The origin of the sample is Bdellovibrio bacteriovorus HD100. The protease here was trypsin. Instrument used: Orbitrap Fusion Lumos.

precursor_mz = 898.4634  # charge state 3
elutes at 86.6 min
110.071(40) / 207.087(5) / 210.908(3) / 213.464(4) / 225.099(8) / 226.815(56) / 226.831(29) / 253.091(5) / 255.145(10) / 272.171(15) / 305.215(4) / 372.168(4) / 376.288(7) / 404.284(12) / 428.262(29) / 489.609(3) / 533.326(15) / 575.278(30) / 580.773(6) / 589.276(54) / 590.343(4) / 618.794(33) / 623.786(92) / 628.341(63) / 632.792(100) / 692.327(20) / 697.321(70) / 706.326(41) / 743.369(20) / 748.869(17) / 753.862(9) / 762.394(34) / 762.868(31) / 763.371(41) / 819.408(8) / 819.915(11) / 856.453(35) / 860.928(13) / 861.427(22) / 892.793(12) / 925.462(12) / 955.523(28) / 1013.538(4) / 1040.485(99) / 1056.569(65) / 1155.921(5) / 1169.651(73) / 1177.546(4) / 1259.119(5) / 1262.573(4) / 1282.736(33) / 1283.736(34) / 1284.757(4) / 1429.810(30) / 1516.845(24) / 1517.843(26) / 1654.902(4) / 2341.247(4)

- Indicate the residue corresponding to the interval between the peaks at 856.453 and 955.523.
  It works out to 99.070, which fits valine (V) (residue mass 99.068).

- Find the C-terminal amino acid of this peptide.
  Arginine (R)

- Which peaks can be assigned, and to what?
  272.171: y2 +PR, 428.262: y4 +GV, 628.341: y6 +AE, 743.369: y7 +D, 856.453: y8 +L, 955.523: y9 +V, 1056.569: y10 +T, 1169.651: y11 +I, 1282.736: y12 +I, 1429.810: y13 +F, 1516.845: y14 +S, 404.284: b1 +[+304.2071]-V, 533.326: b2 +E, 590.343: b3 +G, 762.394: b5 +GD, 925.462: b6 +Y, 1040.485: b7 +D, 1177.546: b8 +H, 589.276: b8++, 632.792: b9++ +S, 706.326: b10++ +F, 762.868: b11++ +I, 819.408: b12++ +I, 255.145: y2-NH3, 623.786: b9-H2O++, 697.321: b10-H2O++, 753.862: b11-H2O++, 860.928: b13-H2O++, 376.288: a1, 892.793: prec-NH3+++, 207.087: int. HS-H2O, 225.099: int. HS, 372.168: int. HSF, 110.071: H immonium, 305.215: whole tag, 763.371: b11++ 13C, 819.915: b12++ 13C, 861.427: b13-H2O++ 13C, 1283.736: y12 13C, 1517.843: y14 13C

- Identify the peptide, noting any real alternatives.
  [+304.2071]-VEGGDYDHSFIITVLDAEGVPR (secure, 99%)

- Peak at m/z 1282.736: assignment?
  The ion observed at m/z 1282.736 is y12. It represents the last 12 residues (IITVLDAEGVPR), charge 1+.

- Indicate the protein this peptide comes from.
  Probable signale peptide (Bd2606, Q6MK10), residues 161 to 182.

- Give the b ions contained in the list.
  b1, b2, b3, b5, b6, b7, b8, b9, b10, b11 and b12.